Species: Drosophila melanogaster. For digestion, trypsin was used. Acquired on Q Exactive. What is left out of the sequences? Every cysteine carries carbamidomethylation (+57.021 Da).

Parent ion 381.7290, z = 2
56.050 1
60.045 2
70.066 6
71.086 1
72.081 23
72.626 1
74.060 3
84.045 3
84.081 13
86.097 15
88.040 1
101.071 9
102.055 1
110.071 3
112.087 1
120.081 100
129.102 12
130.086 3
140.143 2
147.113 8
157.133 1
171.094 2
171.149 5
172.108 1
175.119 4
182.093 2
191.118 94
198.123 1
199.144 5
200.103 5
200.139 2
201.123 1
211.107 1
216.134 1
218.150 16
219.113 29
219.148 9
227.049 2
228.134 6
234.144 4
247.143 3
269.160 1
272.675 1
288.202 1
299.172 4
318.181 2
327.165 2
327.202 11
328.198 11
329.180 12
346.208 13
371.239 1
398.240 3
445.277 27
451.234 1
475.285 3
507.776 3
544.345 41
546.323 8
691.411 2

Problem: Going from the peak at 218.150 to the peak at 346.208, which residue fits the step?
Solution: Delta = 128.058; match: glutamine (Q) (residue mass 128.059).

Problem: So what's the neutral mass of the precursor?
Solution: Take the m/z, subtract 1.00728, multiply what remains by 2, and you get 761.443 Da.

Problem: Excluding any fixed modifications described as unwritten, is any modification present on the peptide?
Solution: The answer is no.

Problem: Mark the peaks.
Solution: y1 +K (147.113) | y2 +A (218.150) | y3 +Q (346.208) | y4 +V (445.277) | y5 +V (544.345) | y5 2+ (272.675) | y6 +F (691.411) | b2 +AF (219.113) | b3 +V (318.181) | y1-H2O (129.102) | y1-NH3 (130.086) | y2-H2O (200.139) | y2-NH3 (201.123) | y3-H2O (328.198) | y3-NH3 (329.180) | a2 (191.118) | internal VV-CO (171.149) | internal QA-CO (172.108) | internal VV (199.144) | internal QA (200.103) | internal FV-CO (219.148) | internal VQ (228.134) | internal FV (247.143) | internal VQA (299.172) | internal VVQ (327.202) | internal VVQA (398.240) | imm. V (72.081) | imm. Q-NH3 (84.045) | imm. K-NH3 (84.081) | imm. Q (101.071) | imm. F (120.081)

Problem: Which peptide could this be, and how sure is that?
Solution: AFVVQAK (confidence 99%)

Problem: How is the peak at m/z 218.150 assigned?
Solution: At m/z 218.150 the ion is y2, which denotes the last 2 residues (AK), charge 1+.

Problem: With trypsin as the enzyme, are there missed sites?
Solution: No, none.

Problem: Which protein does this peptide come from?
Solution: LD24714p (Prp40, Q9VQK5), residues 523 to 529.

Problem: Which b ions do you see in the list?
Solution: b2 and b3.